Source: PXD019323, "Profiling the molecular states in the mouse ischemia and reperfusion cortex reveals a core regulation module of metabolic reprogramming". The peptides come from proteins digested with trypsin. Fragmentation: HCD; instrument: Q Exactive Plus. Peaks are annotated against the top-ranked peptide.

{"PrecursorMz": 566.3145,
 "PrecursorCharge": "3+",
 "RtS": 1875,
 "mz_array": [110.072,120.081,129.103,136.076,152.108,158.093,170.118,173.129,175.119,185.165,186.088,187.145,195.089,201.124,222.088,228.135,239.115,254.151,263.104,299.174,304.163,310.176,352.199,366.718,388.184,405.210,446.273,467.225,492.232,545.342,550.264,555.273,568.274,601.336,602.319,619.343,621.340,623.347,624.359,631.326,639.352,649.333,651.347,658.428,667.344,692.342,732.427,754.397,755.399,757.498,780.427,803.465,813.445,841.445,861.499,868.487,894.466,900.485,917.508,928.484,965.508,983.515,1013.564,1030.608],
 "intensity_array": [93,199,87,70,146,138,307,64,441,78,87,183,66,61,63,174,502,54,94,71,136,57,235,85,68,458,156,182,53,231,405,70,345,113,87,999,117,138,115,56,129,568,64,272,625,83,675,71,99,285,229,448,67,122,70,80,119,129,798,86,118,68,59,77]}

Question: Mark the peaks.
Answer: 175.12 [y1 +R], 304.16 [y2 +E], 405.21 [y3 +T], 619.34 [y4 +K[hydroxyisobutyryl]], 310.18 [y4^2], 732.43 [y5 +L], 366.72 [y5^2], 803.47 [y6 +A], 917.51 [y7 +N], 239.12 [b2 +TH], 352.20 [b3 +I], 467.23 [b4 +D], 568.27 [b5 +T], 667.34 [b6 +V], 780.43 [b7 +I], 894.47 [b8 +N], 965.51 [b9 +A], 158.09 [y1-NH3], 388.18 [y3-NH3], 601.34 [y4-H2O], 602.32 [y4-NH3], 900.49 [y7-NH3], 1013.56 [y8-NH3], 550.26 [b5-H2O], 649.33 [b6-H2O], 639.35 [a6], 173.13 [int TV-CO], 186.09 [int NA], 201.12 [int TV], 228.14 [int IN], 299.17 [int INA], 110.07 [immonium H]

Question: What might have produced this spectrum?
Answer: THIDTVINALK[hydroxyisobutyryl]TER
Assignment confidence: 90%

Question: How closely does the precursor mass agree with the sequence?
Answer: Calculated m/z: 566.3125; error: +3.6 ppm.

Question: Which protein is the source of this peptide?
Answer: AP-2 complex subunit alpha-1 (Ap2a1, P17426), residues 368 to 381.